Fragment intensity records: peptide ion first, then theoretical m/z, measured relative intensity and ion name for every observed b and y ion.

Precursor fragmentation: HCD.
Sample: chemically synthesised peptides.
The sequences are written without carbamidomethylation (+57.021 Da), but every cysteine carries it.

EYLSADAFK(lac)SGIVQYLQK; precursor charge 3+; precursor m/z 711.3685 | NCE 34
1) 147.1128 32 <y1>
2) 275.1714 26 <y2>
3) 293.1132 42 <b2>
4) 388.2554 33 <y3>
5) 406.1973 10 <b3>
6) 551.3188 59 <y4>
7) 621.2878 9 <b11++>
8) 679.3774 43 <y5>
9) 750.3304 12 <b7>
10) 778.4457 80 <y6>
11) 891.5298 15 <y7>
12) 897.3989 9 <b8>
13) 929.4671 10 <b16++>
14) 948.5513 45 <y8>
15) 1035.5834 100 <y9>
16) 1235.6995 18 <y10>

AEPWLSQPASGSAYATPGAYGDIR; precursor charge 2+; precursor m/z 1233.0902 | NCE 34
1) 175.1190 16 <y1>
2) 201.0870 9 <b2>
3) 288.2030 89 <y2>
4) 298.1397 8 <b3>
5) 484.2191 8 <b4>
6) 597.3031 14 <b5>
7) 623.3148 7 <y5>
8) 848.4261 63 <y8>
9) 949.4738 14 <y9>
10) 1020.5109 13 <y10>
11) 1183.5742 11 <y11>
12) 1254.6113 7 <y12>
13) 1398.6648 17 <y14>
14) 1485.6969 8 <y15>
15) 1653.7867 100 <y17>
16) 1868.8773 27 <y19>

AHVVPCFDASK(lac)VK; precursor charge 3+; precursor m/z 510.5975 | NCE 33
1) 147.1128 10 <y1>
2) 209.1033 28 <b2>
3) 246.1812 12 <y2>
4) 252.6501 4 <b5++>
5) 308.1717 72 <b3>
6) 360.2003 2 <y6++>
7) 407.2401 100 <b4>
8) 433.7345 1 <y7++>
9) 446.2973 13 <y3>
10) 504.2929 13 <b5>
11) 533.3293 34 <y4>
12) 604.3665 45 <y5>
13) 719.3934 56 <y6>
14) 866.4618 24 <y7>

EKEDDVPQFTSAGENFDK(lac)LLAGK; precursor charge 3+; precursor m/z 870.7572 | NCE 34
1) 147.1128 23 <y1>
2) 204.1343 68 <y2>
3) 258.1448 16 <b2>
4) 275.1714 100 <y3>
5) 387.1874 10 <b3>
6) 388.2554 61 <y4>
7) 407.1849 4 <b7++>
8) 471.2142 4 <b8++>
9) 501.3395 37 <y5>
10) 502.2144 16 <b4>
11) 544.7484 4 <b9++>
12) 617.2413 15 <b5>
13) 701.4556 34 <y6>
14) 716.3098 63 <b6>
15) 813.3625 8 <b7>
16) 816.4825 45 <y7>
17) 941.4211 45 <b8>
18) 947.9809 5 <y17++>
19) 963.5510 32 <y8>
20) 1077.5939 38 <y9>
21) 1088.4895 12 <b9>
22) 1189.5371 5 <b10>
23) 1206.6365 14 <y10>
24) 1263.6580 58 <y11>
25) 1276.5692 4 <b11>
26) 1334.6951 24 <y12>
27) 1347.6063 2 <b12>
28) 1421.7271 27 <y13>
29) 1522.7748 13 <y14>
30) 1533.6704 2 <b14>
31) 1669.8431 7 <y15>

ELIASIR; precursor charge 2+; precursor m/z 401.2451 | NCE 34
1) 175.1190 33 <y1>
2) 223.6397 2 <y4++>
3) 243.1339 23 <b2>
4) 280.1818 1 <y5++>
5) 288.2030 1 <y2>
6) 375.2350 8 <y3>
7) 446.2722 47 <y4>
8) 514.2871 1 <b5>
9) 559.3562 100 <y5>

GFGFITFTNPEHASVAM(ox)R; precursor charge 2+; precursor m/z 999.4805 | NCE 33
1) 175.1190 67 <y1>
2) 205.0972 40 <b2>
3) 262.1186 95 <b3>
4) 393.1915 21 <y3>
5) 409.1870 37 <b4>
6) 507.2453 18 <y9++>
7) 579.2919 23 <y5>
8) 650.3290 35 <y6>
9) 738.8486 16 <y13++>
10) 787.3879 22 <y7>
11) 795.3907 13 <y14++>
12) 1013.4833 100 <y9>
13) 1127.5262 30 <y10>
14) 1228.5739 48 <y11>
15) 1375.6423 31 <y12>
16) 1476.6899 30 <y13>

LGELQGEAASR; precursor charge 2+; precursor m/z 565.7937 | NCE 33
1) 171.1128 28 <b2>
2) 175.1190 7 <y1>
3) 262.1510 7 <y2>
4) 267.1375 1 <y5++>
5) 300.1554 59 <b3>
6) 333.1881 7 <y3>
7) 359.6776 2 <y7++>
8) 404.2252 22 <y4>
9) 413.2395 9 <b4>
10) 416.2196 3 <y8++>
11) 509.2516 1 <y10++>
12) 533.2678 9 <y5>
13) 541.2980 2 <b5>
14) 590.2892 100 <y6>
15) 718.3478 75 <y7>
16) 831.4319 37 <y8>
17) 960.4745 8 <y9>
18) 1017.4960 28 <y10>

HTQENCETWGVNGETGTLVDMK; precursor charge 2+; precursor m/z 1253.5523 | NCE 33
1) 147.1128 52 <y1>
2) 239.1139 49 <b2>
3) 278.1533 100 <y2>
4) 367.1725 15 <b3>
5) 393.1802 64 <y3>
6) 492.2487 28 <y4>
7) 496.2150 33 <b4>
8) 605.3327 37 <y5>
9) 610.2579 27 <b5>
10) 706.3804 21 <y6>
11) 763.4019 23 <y7>
12) 770.2886 23 <b6>
13) 864.4495 27 <y8>
14) 899.3312 36 <b7>
15) 993.4921 13 <y9>
16) 1000.3789 19 <b8>
17) 1050.5135 68 <y10>
18) 1186.4583 34 <b9>
19) 1243.4796 31 <b10>
20) 1342.5481 77 <b11>

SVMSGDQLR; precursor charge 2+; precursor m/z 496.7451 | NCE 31
1) 175.1190 21 <y1>
2) 187.1077 56 <b2>
3) 288.2030 4 <y2>
4) 318.1482 6 <b3>
5) 338.1747 2 <y6++>
6) 403.6949 4 <y7++>
7) 416.2616 17 <y3>
8) 462.2017 1 <b5>
9) 531.2885 9 <y4>
10) 588.3100 30 <y5>
11) 675.3420 75 <y6>
12) 705.2872 1 <b7>
13) 806.3825 100 <y7>
14) 905.4509 1 <y8>